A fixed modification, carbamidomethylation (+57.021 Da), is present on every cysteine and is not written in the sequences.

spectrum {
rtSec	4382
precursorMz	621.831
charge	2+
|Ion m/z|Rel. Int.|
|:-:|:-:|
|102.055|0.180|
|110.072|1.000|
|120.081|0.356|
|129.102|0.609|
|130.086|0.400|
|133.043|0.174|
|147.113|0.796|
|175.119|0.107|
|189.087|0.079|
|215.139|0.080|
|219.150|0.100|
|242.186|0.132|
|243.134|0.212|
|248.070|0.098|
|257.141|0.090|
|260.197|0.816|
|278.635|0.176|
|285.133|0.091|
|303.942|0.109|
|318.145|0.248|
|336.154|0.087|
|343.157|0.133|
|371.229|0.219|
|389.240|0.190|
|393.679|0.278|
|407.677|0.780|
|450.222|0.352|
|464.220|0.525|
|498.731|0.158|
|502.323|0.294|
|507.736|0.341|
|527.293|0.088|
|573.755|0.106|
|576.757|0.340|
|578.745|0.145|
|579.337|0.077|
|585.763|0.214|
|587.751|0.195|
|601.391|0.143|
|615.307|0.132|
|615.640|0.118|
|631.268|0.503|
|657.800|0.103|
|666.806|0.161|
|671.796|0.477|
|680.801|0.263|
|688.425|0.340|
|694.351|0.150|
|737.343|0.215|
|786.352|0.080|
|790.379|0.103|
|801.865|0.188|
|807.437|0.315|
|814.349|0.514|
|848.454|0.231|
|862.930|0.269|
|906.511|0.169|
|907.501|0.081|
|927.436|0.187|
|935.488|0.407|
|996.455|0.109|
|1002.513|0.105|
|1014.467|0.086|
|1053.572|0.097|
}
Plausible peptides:
1) ELDPSQALEIK (0.99)
Elemental formula: C54H91N13O20; Calculated monoisotopic mass: 1241.6503 Da; Explained intensity: 25%; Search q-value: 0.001; Residues the ladder does not order: E1-L2, D3-A7
Assigned peaks: 102.06 a1, 129.10 y1-H2O, 130.09 y1-NH3, 147.11 y1, 215.14 a2, 242.19 y2-H2O, 243.13 b2, 260.20 y2, 371.23 y3-H2O, 389.24 y3, 502.32 y4
Likely co-fragmented peptide: STFVLDEFKR (2+, m/z 621.33): 175.12 y1, 189.09 b2, 336.15 b3, 694.35 y5, 807.44 y6, 906.51 y7, 1053.57 y8

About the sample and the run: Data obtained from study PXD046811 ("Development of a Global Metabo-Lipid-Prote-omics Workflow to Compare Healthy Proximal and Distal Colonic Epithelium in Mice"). Biological source: Mus musculus. Sample details: genotype: wild type; health: healthy. Digestion protease: trypsin. Acquisition: HCD on Q Exactive HF-X.